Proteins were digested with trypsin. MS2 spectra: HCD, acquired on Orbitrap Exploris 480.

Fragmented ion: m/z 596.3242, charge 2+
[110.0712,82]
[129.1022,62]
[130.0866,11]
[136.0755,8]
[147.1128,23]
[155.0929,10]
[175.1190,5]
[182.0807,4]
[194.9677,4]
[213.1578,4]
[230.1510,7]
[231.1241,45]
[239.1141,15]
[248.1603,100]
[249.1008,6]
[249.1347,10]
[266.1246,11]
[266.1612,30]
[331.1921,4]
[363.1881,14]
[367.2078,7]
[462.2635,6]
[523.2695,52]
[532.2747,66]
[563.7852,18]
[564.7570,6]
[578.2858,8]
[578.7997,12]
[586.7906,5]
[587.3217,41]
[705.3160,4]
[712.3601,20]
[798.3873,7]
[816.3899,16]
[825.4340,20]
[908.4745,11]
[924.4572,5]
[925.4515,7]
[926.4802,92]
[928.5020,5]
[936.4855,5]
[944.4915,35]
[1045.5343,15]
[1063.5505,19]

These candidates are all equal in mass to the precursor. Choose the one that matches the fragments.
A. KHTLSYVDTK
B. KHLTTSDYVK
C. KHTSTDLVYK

Select A (KHTLSYVDTK).

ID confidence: very high
Peak assignments: 147.1128 y1, 248.1603 y2, 363.1881 y3, 462.2635 y4, 712.3601 y6, 825.4340 y7, 926.4802 y8, 1063.5505 y9, 532.2747 y9^2+, 266.1612 b2, 367.2078 b3, 944.4915 b8, 1045.5343 b9, 523.2695 b9^2+, 129.1022 y1-H2O, 130.0866 y1-NH3, 230.1510 y2-H2O, 908.4745 y8-H2O, 249.1347 b2-NH3, 587.3217 precursor-H2O^2+, 239.1141 int HT, 110.0712 immonium H, 136.0755 immonium Y